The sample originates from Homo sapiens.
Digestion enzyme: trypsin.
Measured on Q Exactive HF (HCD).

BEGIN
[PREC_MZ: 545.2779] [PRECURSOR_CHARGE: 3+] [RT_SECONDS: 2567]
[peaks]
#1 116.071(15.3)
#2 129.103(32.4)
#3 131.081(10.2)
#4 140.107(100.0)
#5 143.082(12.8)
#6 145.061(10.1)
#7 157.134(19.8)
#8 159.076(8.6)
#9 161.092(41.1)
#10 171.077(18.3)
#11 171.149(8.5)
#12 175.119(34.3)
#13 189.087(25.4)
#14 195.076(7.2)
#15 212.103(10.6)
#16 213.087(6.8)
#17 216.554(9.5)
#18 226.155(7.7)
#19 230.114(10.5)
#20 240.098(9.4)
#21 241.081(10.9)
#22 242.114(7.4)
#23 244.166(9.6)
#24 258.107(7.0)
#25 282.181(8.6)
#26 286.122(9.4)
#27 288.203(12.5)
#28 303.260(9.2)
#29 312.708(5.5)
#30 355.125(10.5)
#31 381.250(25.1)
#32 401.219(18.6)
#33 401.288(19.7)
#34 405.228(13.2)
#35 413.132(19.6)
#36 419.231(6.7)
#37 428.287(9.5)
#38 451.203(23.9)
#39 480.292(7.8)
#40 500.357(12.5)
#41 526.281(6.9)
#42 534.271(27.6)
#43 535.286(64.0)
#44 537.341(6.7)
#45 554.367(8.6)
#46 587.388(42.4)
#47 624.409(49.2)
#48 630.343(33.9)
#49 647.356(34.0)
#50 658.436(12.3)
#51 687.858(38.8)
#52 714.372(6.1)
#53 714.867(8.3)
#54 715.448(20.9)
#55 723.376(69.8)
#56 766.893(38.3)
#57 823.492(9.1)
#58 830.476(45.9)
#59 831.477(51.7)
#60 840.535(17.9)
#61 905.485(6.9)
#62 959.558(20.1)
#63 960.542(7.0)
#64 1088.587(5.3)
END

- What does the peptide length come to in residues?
  14 residues in total.

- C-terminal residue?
  Arginine, i.e. R.

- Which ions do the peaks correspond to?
  175.119 is y1, 405.228 is y3, 534.271 is y4, 647.356 is y5, 831.477 is y6, 480.292 is y7++, 630.343 is y10++, 687.858 is y11++, 723.376 is y12++, 766.893 is y13++, 189.087 is b2, 714.372 is y12-H2O++, 714.867 is y12-NH3++, 171.077 is b2-H2O, 242.114 is b3-H2O, 161.092 is a2

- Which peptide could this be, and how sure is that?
  #1 TSADGNEKK(prop)IEMVR (probable, 90%)

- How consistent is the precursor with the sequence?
  By calculation the m/z is 545.2786, which means an error of -1.4 ppm.

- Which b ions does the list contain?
  b2.